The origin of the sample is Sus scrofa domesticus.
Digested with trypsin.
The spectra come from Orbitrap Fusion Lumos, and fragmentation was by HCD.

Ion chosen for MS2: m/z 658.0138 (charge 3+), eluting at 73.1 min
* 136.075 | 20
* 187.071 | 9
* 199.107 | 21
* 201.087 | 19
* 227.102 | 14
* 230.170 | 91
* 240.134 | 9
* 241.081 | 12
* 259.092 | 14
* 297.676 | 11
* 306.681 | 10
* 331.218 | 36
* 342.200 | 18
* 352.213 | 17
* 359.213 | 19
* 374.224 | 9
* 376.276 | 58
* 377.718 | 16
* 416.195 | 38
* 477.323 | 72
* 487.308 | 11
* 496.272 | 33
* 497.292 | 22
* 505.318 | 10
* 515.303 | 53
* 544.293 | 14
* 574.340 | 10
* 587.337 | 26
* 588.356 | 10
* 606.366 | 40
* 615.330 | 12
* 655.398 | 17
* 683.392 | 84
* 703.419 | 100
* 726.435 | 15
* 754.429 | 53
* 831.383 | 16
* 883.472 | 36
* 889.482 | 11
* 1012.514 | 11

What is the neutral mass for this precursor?
Mass (neutral) 1971.020 Da, computed as (m/z − 1.00728) × 3.

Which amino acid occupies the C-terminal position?
That is lysine (K).

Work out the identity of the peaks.
376.276 y1 +K[+229.1629]
477.323 y2 +T
606.366 y3 +E
703.419 y4 +P
352.213 y4 2+
889.482 y6 +GE
331.218 b1 +[+229.1629]-T
515.303 b3 +PS
683.392 b5 +PA
754.429 b6 +A
883.472 b7 +E
1012.514 b8 +E
588.356 y3-H2O
497.292 b3-H2O
487.308 a3
655.398 a5
726.435 a6
187.071 GE internal
199.107 EP-CO internal
201.087 AE internal
227.102 EP internal
240.134 PAA internal
241.081 EE-H2O internal
259.092 EE internal
230.170 intact tag

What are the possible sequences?
[+229.1629]-TPSPAAEEAGEPETK[+229.1629]
Match confidence: confident, 99%

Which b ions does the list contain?
b1, b3, b5, b6, b7 and b8.

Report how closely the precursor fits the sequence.
We calculate m/z 658.0140, so the error is -0.3 ppm.

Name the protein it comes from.
Symplekin (SYMPK, A0A4X1VWG2), residues 1254 to 1268 (shared; other genes: 2).

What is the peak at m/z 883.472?
The identity of the m/z 883.472 peak is b7: the first 7 residues (TPSPAAE), charge 1+.